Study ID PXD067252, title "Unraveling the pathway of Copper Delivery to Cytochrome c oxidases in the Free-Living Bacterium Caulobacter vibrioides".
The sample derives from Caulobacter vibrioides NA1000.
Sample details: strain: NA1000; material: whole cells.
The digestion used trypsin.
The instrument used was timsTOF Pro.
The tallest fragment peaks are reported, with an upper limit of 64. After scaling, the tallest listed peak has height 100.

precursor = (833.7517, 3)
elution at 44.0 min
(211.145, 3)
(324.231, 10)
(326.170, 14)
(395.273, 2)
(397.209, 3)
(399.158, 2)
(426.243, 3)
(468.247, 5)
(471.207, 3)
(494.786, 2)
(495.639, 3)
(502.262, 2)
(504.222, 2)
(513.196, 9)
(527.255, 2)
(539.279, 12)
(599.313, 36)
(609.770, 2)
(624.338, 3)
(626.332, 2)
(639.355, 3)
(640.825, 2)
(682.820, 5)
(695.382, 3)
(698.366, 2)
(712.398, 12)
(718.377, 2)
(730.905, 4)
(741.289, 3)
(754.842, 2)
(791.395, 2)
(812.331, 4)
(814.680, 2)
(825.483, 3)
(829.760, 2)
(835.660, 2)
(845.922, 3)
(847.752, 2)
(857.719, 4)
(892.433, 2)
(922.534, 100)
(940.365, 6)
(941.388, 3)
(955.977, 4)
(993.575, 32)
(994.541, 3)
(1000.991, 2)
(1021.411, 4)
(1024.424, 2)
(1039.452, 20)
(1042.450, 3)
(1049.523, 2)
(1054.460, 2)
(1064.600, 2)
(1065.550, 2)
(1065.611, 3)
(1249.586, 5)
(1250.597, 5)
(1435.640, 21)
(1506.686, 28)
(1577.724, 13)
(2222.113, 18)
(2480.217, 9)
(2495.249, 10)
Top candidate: GPEDNPMAQVPLDAAAPILPETPR
Estimated confidence: firm, 99%
Could also be: nothing close
Modifications: none
Calculated monoisotopic mass: 2498.2475 Da
Precursor error: -5.7 ppm
Intensity explained: 74%
Backbone bonds with an ion: 14 of 23
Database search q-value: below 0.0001
Protein match: Methyltransferase (CCNA_03610, A0A0H3CDJ7)
Location: 153-176
Organism: Caulobacter vibrioides
Precursor neutral mass: 2498.233 Da
Stretches of unproven order: G1-D4, P6-M7, P11-L12, D13-A14, E21-R24
Labelled peaks:
(211.145, 3) <internal-PL>
(324.231, 10) <internal-PIL>
(326.170, 14) <internal-PLD>
(395.273, 2) <n/a>
(397.209, 3) <internal-PLDA>
(399.158, 2) <b4>
(426.243, 3) <n/a>
(468.247, 5) <internal-PLDAA>
(471.207, 3) <n/a>
(494.786, 2) <n/a>
(495.639, 3) <n/a>
(502.262, 2) <y4>
(504.222, 2) <n/a>
(513.196, 9) <b5>
(527.255, 2) <n/a>
(539.279, 12) <internal-PLDAAA>
(599.313, 36) <y5>
(609.770, 2) <n/a>
(624.338, 3) <n/a>
(626.332, 2) <n/a>
(639.355, 3) <n/a>
(640.825, 2) <n/a>
(682.820, 5) <n/a>
(695.382, 3) <y6-NH3>
(698.366, 2) <n/a>
(712.398, 12) <y6>
(718.377, 2) <n/a>
(730.905, 4) <y14²⁺>
(741.289, 3) <b7>
(754.842, 2) <n/a>
(791.395, 2) <n/a>
(812.331, 4) <b8>
(814.680, 2) <n/a>
(825.483, 3) <y7>
(829.760, 2) <n/a>
(835.660, 2) <n/a>
(845.922, 3) <n/a>
(847.752, 2) <n/a>
(857.719, 4) <n/a>
(892.433, 2) <n/a>
(922.534, 100) <y8>
(940.365, 6) <b9>
(941.388, 3) <n/a>
(955.977, 4) <n/a>
(993.575, 32) <y9>
(994.541, 3) <n/a>
(1000.991, 2) <n/a>
(1021.411, 4) <n/a>
(1024.424, 2) <n/a>
(1039.452, 20) <b10>
(1042.450, 3) <n/a>
(1049.523, 2) <n/a>
(1054.460, 2) <n/a>
(1064.600, 2) <y10>
(1065.550, 2) <n/a>
(1065.611, 3) <n/a>
(1249.586, 5) <b12>
(1250.597, 5) <b12 M+1>
(1435.640, 21) <b14>
(1506.686, 28) <b15>
(1577.724, 13) <b16>
(2222.113, 18) <n/a>
(2480.217, 9) <n/a>
(2495.249, 10) <n/a>